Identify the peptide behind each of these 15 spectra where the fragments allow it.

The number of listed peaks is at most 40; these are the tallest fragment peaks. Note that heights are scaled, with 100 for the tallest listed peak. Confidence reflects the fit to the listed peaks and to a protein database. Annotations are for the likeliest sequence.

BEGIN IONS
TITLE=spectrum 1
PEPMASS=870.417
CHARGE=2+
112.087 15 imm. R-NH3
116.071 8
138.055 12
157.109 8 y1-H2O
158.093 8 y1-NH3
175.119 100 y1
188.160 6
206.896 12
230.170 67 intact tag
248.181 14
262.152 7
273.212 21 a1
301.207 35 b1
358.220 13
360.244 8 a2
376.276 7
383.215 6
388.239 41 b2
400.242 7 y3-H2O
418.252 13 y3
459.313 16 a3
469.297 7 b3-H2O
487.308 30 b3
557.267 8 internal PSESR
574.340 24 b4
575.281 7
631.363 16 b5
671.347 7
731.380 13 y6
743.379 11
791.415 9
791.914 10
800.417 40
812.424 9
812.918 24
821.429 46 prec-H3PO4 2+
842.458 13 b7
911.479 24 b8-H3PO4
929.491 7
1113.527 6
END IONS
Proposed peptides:
1. (tmt)-ASVSGPNS(ph)PSESRR: possible
2. (tmt)-ASVSGPNSPS(ph)ESRR: unlikely
3. (tmt)-ASVSGPNSPSES(ph)RR: unlikely

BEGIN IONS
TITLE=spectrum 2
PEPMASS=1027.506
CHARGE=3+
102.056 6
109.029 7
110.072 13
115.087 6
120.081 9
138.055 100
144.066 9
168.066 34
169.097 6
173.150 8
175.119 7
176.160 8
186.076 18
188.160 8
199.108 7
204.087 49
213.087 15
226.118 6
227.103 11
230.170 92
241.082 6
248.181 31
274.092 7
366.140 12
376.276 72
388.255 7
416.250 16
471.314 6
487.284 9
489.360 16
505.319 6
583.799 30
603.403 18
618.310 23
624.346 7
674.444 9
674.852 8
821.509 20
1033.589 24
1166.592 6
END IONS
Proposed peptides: unassigned

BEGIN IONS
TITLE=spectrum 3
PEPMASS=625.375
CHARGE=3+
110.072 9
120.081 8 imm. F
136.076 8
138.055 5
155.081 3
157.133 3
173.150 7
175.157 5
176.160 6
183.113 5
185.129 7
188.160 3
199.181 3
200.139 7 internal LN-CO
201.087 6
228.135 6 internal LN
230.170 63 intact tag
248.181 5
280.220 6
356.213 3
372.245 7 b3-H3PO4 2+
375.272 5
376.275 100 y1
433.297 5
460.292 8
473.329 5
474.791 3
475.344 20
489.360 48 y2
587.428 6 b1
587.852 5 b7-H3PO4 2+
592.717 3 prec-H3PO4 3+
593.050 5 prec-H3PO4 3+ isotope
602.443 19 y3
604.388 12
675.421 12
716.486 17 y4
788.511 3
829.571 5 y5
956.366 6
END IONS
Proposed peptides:
1. (tmt)-K(tmt)SS(ph)GFLNLIK(tmt): likely
2. (tmt)-K(tmt)S(ph)SGFLNLIK(tmt): unlikely

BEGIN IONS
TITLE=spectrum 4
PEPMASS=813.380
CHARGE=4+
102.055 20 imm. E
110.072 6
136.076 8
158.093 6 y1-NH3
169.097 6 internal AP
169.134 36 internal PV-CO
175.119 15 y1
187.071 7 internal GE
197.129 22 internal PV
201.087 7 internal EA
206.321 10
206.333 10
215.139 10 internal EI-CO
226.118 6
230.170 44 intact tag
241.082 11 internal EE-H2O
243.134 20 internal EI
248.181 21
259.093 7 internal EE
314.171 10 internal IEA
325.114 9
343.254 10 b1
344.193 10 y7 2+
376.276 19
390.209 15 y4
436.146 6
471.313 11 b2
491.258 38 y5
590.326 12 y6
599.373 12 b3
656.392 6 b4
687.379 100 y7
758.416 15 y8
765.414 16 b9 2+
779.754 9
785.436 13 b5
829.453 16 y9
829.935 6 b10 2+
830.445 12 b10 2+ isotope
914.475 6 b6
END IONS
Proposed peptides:
1. (tmt)-IQQGEEEEK(tmt)ES(ph)S(ph)GEIEAAPVTGTGR selected as M+1: confident

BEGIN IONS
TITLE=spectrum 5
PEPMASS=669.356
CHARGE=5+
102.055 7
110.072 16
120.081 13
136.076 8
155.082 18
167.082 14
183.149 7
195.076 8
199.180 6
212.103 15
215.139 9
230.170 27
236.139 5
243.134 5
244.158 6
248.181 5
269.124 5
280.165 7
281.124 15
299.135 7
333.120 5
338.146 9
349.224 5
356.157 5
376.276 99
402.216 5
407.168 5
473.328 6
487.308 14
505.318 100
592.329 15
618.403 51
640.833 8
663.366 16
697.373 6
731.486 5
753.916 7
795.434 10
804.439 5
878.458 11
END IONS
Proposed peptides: unknown

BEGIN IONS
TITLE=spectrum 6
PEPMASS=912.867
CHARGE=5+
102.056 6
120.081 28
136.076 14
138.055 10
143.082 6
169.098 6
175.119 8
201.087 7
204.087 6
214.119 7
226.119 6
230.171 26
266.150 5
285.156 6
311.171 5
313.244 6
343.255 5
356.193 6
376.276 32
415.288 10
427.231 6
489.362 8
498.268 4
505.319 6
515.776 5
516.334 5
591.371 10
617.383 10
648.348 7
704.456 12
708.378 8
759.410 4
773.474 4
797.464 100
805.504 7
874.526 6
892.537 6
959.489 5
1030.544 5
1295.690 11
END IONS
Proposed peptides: not identified

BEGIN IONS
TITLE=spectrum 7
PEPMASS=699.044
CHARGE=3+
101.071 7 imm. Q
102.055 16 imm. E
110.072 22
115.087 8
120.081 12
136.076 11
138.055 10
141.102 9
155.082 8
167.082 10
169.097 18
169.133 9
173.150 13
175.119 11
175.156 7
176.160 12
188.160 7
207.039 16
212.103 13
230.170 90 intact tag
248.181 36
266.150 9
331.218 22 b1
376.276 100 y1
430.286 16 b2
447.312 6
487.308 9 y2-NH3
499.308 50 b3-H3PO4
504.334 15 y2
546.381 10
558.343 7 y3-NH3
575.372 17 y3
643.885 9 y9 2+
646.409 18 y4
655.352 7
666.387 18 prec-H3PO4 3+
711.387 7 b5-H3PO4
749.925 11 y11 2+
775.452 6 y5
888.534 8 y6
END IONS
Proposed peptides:
1. (tmt)-TVS(ph)PDRLELEAAQK(tmt): confident

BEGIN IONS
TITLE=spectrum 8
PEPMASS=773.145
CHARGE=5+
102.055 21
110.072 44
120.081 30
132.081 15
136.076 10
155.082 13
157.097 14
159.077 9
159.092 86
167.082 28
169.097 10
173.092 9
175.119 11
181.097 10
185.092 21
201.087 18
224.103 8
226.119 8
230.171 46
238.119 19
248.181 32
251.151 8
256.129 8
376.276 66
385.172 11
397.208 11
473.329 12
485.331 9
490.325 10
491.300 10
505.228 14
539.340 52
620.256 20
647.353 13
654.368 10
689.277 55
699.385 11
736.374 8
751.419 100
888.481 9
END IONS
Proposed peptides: no peptide assigned

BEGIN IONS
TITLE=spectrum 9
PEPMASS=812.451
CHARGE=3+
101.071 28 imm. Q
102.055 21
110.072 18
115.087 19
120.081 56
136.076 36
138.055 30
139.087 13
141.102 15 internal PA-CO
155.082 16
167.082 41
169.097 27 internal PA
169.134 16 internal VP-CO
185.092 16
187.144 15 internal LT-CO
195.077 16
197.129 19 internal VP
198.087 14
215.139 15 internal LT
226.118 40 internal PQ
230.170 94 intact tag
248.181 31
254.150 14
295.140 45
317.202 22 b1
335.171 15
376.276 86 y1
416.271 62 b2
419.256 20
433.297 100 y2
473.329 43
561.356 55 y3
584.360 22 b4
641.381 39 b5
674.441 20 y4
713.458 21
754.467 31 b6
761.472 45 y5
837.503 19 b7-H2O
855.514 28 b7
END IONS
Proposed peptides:
1. (tmt)-SVPAGLTLQSVS(ph)PQSLQGK(tmt): possible
2. (tmt)-SVPAGLTLQS(ph)VSPQSLQGK(tmt): unlikely
3. (tmt)-SVPAGLT(ph)LQSVSPQSLQGK(tmt): unlikely

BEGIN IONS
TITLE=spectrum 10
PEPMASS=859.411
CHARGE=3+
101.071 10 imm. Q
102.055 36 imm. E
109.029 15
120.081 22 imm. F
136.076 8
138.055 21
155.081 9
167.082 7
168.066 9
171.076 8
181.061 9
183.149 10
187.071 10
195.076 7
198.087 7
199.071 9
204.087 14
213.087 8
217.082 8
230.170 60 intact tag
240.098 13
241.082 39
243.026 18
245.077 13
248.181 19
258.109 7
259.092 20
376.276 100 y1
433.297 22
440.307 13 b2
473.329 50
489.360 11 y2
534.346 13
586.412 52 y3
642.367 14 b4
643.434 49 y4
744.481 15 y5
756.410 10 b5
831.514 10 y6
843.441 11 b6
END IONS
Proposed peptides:
1. (tmt)-PISDNSFS(ph)SDEEQSTGPIK(tmt): possible
2. (tmt)-PISDNSFSS(ph)DEEQSTGPIK(tmt): unlikely
3. (tmt)-PISDNS(ph)FSSDEEQSTGPIK(tmt): unlikely

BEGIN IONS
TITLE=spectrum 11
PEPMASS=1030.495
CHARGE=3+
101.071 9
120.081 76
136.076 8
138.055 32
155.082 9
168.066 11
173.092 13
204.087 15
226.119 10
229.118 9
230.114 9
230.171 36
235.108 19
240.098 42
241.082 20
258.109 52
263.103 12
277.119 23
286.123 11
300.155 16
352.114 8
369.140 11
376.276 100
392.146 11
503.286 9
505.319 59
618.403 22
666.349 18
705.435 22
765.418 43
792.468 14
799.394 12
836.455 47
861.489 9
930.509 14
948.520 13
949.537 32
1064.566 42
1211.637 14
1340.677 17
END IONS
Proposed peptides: unassigned

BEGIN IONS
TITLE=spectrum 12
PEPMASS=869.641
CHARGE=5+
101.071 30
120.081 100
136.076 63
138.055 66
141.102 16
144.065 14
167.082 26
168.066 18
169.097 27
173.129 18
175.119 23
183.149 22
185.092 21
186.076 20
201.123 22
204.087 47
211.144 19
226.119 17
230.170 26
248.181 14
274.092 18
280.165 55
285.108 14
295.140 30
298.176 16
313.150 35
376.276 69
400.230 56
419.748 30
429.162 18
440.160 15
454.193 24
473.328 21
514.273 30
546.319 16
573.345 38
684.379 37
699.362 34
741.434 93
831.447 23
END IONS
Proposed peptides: not identified

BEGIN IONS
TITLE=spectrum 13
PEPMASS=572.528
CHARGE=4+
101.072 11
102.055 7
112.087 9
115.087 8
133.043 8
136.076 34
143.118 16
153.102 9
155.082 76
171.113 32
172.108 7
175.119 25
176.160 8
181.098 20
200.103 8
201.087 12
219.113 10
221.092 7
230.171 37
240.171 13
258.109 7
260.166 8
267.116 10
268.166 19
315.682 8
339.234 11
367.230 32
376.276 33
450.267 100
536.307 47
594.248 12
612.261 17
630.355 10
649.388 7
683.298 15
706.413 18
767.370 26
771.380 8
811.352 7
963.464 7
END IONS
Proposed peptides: no confident match

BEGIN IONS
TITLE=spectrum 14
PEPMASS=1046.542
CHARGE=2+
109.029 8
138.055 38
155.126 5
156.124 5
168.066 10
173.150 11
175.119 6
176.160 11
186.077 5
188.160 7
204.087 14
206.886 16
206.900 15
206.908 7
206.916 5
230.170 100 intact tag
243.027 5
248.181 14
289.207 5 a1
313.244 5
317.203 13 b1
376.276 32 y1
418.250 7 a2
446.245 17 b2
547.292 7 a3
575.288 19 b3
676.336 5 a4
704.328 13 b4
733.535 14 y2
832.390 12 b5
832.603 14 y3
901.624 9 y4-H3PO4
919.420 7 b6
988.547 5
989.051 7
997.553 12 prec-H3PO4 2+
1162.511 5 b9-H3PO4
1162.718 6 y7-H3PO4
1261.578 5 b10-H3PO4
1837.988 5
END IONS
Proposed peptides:
1. (tmt)-SEEEQSSSS(ph)VK(tmt)K(tmt): likely
2. (tmt)-SEEEQSS(ph)SSVK(tmt)K(tmt): unlikely
3. (tmt)-SEEEQSSS(ph)SVK(tmt)K(tmt): unlikely

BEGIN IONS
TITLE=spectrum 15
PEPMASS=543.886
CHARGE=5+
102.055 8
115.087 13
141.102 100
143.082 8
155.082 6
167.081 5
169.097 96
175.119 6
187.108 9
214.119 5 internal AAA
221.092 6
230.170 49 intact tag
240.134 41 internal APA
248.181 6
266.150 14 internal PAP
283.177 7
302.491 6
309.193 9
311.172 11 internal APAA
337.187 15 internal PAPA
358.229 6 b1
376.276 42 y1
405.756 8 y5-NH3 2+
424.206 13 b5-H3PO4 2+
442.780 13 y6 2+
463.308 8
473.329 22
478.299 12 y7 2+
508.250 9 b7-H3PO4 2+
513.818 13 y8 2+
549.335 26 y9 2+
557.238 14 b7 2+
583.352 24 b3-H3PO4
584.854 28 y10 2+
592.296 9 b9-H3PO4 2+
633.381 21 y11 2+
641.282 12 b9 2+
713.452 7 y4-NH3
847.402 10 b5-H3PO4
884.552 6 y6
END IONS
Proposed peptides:
1. (tmt)-QRS(ph)PS(ph)PAPAPAPAAAAGPPTRK(tmt) selected as M+1: confident

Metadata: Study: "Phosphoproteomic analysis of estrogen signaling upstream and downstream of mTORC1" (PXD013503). Sample: Homo sapiens. Instrument of acquisition: Q Exactive.